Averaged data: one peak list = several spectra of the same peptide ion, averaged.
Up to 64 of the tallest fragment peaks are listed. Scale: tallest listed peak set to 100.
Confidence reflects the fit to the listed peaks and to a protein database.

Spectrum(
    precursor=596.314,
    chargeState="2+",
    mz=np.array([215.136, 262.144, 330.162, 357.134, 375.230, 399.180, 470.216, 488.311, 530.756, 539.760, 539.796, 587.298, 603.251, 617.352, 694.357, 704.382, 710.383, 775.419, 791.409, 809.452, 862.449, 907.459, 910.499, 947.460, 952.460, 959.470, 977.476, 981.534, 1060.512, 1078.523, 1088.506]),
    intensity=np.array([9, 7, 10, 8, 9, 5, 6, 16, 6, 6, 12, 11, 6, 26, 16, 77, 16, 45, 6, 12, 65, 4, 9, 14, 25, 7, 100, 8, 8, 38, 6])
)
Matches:
1) LTDSASELISR	firm, 99%
Mods: none; Formula: C49H86N14O20; Calculated monoisotopic mass: 1190.6143 Da; Matched intensity: 76%
Peak assignments: 262.144 y2 +SR; 375.230 y3 +I; 488.311 y4 +L; 617.352 y5 +E; 704.382 y6 +S; 775.419 y7 +A; 862.449 y8 +S; 977.476 y9 +D; 1078.523 y10 +T; 539.760 y10²⁺; 215.136 b2 +LT; 330.162 b3 +D; 959.470 y9-H2O; 1060.512 y10-H2O; 530.756 y10-H2O²⁺; 399.180 b4-H2O; 470.216 b5-H2O; 587.298 p-H2O²⁺

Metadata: The sample originates from Zea mays. The spectra were recorded with CID fragmentation.